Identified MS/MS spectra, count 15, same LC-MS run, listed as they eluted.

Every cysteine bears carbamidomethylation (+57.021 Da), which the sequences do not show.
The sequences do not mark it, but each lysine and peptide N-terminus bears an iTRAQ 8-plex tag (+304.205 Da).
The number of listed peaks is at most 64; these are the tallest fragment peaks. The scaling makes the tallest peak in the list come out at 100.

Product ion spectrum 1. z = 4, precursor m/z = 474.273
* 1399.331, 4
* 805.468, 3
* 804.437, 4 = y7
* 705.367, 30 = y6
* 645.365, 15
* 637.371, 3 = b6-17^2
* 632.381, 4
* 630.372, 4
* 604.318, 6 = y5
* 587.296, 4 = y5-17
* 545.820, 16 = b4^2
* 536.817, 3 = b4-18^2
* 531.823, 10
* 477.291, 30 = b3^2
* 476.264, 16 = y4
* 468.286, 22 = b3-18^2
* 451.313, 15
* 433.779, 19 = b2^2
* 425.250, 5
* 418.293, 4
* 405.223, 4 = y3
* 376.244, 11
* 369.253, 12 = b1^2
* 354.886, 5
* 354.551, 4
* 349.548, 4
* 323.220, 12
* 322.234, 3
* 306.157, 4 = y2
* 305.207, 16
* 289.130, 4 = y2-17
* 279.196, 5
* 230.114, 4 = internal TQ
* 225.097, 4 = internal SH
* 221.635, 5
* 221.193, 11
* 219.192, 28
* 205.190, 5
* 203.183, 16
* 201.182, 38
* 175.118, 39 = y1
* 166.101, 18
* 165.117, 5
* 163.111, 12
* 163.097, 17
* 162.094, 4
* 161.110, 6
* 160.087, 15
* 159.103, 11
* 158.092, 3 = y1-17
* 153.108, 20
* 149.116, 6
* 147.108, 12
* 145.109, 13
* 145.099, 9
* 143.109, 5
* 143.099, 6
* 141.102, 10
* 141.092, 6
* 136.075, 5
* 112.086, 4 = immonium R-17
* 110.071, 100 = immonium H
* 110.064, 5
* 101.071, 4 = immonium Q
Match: KESHVTQAVMR [almost certain]
Observed mass: 1893.063 Da

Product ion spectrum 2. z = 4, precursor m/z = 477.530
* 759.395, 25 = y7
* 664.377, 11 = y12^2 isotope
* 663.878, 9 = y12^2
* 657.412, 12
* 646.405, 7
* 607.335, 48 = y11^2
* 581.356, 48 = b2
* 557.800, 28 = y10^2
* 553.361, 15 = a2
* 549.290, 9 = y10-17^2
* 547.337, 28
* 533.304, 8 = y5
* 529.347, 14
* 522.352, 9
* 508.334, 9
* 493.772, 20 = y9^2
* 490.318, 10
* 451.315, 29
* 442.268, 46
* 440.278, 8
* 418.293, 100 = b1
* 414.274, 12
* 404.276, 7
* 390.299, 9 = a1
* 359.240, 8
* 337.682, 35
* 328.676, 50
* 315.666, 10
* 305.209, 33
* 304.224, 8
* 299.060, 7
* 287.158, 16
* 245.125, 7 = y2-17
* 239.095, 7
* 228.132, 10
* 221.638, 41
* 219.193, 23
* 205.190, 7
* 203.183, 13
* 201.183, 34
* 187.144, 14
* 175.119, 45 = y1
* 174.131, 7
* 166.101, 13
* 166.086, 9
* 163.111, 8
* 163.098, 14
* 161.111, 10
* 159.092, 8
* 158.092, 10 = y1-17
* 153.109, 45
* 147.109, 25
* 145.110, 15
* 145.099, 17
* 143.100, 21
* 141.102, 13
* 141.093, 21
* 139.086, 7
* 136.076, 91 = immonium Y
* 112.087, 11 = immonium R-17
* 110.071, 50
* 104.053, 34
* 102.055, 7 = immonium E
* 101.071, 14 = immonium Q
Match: LYIVQARPETVASR [almost certain]
Observed mass: 1906.091 Da

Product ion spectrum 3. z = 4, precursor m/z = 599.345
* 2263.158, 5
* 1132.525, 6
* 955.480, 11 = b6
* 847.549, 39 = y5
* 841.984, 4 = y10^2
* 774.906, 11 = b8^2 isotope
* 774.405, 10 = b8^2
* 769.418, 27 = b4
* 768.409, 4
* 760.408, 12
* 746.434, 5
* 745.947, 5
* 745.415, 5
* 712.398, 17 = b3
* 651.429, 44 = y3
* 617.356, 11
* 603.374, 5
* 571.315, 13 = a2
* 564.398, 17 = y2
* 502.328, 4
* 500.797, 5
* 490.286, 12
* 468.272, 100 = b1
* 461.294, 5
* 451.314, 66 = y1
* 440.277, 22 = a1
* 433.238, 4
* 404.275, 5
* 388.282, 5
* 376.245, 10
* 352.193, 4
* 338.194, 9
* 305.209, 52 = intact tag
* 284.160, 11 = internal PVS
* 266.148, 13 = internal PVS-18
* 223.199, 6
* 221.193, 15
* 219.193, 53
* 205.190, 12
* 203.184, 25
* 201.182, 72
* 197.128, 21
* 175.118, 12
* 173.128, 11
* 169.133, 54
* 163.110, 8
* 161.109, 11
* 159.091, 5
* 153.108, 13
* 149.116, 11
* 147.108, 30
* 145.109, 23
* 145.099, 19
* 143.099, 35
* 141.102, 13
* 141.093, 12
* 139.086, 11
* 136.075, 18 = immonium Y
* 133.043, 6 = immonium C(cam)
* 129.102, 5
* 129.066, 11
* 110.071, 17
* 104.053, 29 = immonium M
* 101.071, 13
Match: YMLGADCKPVSLK [almost certain]
Observed mass: 2393.351 Da

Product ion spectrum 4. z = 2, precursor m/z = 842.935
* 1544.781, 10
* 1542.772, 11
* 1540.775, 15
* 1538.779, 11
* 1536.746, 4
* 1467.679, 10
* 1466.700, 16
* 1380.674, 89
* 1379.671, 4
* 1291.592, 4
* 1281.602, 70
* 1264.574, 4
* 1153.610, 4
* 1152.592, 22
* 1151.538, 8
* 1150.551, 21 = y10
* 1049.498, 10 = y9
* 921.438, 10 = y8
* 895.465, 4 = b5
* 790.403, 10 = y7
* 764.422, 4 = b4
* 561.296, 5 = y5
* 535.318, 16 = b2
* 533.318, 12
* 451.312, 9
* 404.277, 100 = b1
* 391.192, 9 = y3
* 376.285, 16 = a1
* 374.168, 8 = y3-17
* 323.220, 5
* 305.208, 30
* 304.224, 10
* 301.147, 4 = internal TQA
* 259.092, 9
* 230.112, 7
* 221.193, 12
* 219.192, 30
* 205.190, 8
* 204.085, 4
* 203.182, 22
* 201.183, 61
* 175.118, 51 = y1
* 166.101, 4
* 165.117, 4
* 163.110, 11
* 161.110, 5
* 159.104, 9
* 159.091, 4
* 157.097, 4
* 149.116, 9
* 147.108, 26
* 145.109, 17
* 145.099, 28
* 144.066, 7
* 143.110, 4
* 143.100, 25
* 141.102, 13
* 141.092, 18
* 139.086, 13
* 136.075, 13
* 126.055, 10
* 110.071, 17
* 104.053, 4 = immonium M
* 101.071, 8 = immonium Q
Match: VMTQMTQAVSER [almost certain]
Observed mass: 1683.855 Da

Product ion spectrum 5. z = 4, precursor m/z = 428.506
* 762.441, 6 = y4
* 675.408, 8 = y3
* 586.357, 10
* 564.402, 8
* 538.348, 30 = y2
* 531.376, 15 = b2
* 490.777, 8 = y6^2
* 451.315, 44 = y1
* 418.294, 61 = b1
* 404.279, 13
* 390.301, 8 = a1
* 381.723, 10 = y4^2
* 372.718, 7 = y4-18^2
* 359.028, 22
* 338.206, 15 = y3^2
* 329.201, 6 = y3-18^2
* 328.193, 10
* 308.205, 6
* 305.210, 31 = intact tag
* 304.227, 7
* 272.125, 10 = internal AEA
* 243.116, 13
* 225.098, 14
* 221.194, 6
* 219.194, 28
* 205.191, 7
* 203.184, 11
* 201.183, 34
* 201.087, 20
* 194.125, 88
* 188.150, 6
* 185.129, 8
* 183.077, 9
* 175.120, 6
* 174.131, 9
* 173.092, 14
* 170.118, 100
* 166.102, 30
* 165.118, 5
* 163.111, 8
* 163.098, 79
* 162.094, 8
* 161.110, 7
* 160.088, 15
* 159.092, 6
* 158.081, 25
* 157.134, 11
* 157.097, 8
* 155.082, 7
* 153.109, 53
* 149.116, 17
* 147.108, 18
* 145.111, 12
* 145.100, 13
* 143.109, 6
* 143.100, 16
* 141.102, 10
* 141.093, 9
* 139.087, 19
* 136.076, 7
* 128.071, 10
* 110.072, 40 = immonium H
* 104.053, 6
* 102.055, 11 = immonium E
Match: ILAEAFSHSK [almost certain]
Observed mass: 1709.995 Da

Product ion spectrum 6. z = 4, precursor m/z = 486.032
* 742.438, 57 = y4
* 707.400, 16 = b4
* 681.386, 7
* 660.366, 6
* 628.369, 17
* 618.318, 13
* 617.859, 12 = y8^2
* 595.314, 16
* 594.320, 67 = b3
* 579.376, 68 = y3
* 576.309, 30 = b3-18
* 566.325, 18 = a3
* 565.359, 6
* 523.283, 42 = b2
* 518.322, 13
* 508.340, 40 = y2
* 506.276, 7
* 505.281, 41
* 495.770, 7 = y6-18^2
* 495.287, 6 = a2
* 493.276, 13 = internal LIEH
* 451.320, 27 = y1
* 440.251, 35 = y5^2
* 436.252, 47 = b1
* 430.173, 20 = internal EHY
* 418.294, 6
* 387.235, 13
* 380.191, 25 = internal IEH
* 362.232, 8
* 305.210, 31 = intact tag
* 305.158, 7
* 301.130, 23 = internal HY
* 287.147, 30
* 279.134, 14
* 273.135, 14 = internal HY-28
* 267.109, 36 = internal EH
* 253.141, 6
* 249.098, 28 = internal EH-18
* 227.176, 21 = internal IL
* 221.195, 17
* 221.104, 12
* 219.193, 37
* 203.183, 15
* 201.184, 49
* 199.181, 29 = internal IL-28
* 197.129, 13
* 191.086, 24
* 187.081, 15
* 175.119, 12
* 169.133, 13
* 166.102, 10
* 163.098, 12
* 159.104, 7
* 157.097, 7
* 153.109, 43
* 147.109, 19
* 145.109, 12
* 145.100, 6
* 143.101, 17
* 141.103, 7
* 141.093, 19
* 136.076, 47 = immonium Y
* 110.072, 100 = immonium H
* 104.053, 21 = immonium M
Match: MSAILIEHYAGK [almost certain]
Observed mass: 1940.099 Da

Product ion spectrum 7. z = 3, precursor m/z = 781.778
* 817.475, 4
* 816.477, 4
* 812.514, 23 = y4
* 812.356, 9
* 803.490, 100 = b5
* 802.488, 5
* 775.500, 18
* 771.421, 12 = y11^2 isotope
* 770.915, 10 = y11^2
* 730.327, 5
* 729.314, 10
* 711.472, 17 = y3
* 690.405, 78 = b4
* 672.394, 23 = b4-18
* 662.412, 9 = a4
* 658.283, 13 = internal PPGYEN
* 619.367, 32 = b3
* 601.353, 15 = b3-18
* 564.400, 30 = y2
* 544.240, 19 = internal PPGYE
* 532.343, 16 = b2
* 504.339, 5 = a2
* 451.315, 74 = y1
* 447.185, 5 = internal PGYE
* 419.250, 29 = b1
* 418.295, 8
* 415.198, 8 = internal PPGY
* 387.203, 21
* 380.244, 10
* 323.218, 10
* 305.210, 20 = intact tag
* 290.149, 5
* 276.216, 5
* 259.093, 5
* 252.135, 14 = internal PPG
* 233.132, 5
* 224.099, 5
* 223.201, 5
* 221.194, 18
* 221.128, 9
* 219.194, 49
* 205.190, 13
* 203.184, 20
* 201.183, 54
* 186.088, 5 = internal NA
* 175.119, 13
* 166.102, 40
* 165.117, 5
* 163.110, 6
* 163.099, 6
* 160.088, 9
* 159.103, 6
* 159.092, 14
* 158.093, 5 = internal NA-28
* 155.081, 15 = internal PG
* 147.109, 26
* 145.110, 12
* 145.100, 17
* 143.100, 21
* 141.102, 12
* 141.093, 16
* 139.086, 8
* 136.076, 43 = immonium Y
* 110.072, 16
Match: NLSALPPGYENATFIK [almost certain]
Observed mass: 2342.312 Da

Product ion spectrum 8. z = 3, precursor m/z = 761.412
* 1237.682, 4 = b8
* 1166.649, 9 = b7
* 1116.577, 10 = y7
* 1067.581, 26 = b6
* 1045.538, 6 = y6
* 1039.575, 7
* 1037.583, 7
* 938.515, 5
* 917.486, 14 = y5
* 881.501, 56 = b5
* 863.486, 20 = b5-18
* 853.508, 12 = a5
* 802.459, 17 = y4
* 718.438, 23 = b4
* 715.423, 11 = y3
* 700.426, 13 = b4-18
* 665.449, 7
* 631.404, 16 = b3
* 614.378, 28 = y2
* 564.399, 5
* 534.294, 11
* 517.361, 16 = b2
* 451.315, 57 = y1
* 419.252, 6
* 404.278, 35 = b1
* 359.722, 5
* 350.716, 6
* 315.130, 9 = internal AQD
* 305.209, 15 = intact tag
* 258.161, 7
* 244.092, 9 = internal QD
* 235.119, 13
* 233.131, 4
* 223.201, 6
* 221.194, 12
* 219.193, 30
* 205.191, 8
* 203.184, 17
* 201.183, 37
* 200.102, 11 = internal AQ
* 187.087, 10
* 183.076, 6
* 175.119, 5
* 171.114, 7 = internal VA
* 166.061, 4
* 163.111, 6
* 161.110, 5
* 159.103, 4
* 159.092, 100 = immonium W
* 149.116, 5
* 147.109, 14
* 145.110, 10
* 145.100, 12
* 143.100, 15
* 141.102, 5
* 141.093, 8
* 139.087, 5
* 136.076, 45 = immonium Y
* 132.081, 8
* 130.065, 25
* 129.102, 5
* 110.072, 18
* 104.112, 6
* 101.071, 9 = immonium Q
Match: VLNSYWVAQDSTYK [almost certain]
Observed mass: 2281.214 Da

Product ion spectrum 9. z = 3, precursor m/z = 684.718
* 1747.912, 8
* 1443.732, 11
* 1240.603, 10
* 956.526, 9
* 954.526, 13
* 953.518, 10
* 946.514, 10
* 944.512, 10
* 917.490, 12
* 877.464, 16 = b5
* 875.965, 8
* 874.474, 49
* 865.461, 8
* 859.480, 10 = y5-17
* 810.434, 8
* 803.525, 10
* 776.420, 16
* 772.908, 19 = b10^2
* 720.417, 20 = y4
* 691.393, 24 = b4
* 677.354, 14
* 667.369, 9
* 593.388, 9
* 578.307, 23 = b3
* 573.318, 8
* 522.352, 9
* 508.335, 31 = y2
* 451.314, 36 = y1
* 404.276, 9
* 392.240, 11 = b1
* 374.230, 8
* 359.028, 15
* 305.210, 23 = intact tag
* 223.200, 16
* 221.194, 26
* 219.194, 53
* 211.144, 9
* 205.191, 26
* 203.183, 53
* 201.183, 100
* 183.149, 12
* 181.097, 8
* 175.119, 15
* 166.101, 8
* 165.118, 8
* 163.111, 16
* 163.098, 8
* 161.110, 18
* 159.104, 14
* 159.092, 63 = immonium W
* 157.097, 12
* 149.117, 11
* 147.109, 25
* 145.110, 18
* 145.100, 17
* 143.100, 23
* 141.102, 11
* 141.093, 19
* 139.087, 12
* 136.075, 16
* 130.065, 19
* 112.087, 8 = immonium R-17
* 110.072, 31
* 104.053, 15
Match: SGELWWLRPDGK [almost certain]
Observed mass: 2051.132 Da

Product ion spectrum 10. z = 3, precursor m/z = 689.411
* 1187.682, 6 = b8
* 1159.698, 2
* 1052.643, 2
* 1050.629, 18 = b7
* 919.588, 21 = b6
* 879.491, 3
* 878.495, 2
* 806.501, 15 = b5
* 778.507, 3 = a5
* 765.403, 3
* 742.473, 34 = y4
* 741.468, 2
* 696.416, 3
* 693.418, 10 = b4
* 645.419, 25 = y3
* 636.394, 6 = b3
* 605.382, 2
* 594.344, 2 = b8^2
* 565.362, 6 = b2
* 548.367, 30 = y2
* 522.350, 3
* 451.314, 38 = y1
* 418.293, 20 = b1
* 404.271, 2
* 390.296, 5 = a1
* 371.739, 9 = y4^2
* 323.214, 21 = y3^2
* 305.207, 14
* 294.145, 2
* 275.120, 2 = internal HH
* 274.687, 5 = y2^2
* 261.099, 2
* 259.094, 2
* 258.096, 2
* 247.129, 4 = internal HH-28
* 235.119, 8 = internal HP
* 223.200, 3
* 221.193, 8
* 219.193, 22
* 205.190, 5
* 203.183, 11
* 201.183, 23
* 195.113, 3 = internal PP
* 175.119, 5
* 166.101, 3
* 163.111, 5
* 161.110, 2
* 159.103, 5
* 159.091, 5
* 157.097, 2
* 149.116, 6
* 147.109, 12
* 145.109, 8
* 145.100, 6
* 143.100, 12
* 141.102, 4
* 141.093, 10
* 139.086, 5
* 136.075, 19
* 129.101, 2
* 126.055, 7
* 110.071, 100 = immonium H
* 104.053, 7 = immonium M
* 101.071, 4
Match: IFAGIIMHHPPPK [almost certain]
Observed mass: 2065.211 Da

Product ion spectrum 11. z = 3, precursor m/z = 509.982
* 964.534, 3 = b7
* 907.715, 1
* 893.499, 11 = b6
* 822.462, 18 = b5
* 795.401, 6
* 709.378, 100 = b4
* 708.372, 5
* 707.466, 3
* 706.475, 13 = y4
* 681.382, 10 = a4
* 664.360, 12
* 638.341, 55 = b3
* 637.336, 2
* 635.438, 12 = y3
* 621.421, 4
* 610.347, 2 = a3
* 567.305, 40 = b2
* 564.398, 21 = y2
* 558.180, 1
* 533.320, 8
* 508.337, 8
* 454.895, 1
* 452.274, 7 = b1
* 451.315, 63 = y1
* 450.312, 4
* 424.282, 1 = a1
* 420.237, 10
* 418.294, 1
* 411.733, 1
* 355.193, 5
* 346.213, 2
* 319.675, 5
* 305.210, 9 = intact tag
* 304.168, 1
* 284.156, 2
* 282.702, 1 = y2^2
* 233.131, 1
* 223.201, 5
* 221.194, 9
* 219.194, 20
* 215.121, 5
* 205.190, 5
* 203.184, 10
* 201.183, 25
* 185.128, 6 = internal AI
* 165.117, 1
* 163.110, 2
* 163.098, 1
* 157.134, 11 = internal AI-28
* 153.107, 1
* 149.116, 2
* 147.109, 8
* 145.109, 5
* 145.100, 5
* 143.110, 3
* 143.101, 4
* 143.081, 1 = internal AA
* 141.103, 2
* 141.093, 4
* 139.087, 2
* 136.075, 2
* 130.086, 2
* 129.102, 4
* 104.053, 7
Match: FDAAIAALK [almost certain]
Observed mass: 1526.924 Da

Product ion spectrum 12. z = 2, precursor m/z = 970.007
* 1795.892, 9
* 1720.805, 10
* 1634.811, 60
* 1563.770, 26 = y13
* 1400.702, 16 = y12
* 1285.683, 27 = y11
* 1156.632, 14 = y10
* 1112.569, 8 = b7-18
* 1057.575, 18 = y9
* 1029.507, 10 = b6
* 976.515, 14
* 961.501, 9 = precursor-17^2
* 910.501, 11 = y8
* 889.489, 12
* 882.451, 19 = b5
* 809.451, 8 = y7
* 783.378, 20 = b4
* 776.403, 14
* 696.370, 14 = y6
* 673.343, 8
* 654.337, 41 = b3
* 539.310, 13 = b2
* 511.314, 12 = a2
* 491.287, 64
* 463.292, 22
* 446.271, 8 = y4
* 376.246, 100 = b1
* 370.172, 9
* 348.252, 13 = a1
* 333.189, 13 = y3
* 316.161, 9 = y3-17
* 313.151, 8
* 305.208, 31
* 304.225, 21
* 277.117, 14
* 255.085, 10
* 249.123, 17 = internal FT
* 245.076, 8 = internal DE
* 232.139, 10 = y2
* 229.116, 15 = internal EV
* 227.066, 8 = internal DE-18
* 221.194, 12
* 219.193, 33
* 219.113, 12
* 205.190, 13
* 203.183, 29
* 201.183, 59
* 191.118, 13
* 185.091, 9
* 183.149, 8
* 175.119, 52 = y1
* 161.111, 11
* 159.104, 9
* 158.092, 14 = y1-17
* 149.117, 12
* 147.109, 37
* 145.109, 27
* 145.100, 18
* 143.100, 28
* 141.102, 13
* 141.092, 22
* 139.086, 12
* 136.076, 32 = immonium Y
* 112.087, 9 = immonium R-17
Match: AYDEVFTLSYITGR [almost certain]
Observed mass: 1937.999 Da

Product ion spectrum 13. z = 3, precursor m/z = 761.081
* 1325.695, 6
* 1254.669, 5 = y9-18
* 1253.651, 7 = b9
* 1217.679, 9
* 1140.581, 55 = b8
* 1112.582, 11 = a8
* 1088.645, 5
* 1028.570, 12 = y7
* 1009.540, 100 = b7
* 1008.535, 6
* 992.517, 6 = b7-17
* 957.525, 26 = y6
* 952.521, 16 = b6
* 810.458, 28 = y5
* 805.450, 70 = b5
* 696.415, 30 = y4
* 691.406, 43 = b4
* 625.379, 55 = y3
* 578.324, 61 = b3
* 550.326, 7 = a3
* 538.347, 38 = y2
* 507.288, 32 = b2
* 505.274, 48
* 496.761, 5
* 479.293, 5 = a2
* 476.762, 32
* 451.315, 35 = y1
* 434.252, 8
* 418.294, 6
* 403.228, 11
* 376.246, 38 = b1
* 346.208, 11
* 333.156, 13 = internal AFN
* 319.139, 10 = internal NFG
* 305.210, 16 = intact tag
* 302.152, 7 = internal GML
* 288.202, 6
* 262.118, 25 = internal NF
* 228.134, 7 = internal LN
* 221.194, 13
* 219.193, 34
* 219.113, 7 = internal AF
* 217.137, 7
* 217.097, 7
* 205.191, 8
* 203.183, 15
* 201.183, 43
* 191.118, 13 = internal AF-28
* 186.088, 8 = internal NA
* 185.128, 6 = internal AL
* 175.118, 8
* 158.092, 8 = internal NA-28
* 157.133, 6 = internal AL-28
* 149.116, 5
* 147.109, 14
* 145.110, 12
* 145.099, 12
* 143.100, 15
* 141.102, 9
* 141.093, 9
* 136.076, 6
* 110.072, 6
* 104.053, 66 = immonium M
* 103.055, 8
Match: AMALNFGMLAFNASSK [almost certain]
Observed mass: 2280.221 Da

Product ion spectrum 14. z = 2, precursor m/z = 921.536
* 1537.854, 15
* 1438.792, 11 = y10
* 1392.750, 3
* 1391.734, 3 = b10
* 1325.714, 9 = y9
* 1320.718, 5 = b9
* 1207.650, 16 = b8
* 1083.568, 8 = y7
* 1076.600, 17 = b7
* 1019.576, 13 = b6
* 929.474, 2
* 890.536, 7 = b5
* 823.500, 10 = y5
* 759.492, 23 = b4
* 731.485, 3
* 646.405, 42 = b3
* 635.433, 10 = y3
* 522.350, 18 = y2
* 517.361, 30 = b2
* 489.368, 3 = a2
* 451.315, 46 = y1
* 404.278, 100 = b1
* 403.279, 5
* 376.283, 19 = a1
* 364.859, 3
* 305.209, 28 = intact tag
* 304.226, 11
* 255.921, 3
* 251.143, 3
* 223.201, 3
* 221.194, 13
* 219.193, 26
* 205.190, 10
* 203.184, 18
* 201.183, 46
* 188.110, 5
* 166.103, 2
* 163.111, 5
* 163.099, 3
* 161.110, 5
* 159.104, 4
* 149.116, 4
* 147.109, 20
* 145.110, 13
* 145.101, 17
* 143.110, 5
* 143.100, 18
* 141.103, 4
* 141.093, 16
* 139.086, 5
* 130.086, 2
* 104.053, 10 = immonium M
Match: VIELMEGMLAK [almost certain]
Observed mass: 1841.057 Da

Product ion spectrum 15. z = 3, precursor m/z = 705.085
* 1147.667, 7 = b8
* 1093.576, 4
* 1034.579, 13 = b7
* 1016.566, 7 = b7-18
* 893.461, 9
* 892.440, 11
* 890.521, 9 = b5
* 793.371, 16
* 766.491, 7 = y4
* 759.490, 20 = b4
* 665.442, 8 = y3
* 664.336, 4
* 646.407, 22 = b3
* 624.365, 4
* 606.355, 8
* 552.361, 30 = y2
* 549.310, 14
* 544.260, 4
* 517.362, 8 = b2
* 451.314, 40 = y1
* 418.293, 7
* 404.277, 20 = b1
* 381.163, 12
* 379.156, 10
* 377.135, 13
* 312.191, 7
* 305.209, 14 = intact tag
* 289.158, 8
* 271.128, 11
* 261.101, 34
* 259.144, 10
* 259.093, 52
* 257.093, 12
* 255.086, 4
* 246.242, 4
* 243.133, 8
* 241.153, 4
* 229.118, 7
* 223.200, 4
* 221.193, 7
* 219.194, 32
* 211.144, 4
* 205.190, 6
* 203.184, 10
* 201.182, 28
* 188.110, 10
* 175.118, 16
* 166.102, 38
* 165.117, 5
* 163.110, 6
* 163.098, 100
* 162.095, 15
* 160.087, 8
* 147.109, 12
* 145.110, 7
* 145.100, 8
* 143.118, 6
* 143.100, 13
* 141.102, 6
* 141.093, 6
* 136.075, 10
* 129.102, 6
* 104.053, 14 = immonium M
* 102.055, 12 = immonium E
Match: VLELMSGLEATITK [almost certain]
Observed mass: 2112.233 Da

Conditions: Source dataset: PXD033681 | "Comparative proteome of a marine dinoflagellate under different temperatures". In terms of species, the sample is from Prorocentrum donghaiense. Trizol protein extraction, reduction/alkylation, trypsin digestion, C18 desalting, iTRAQ 8-plex labelling, high-pH reversed-phase fractionation, nano-LC-MS/MS on a Q Exactive. Enzyme used for proteolysis: trypsin. Acquisition: HCD on Q Exactive.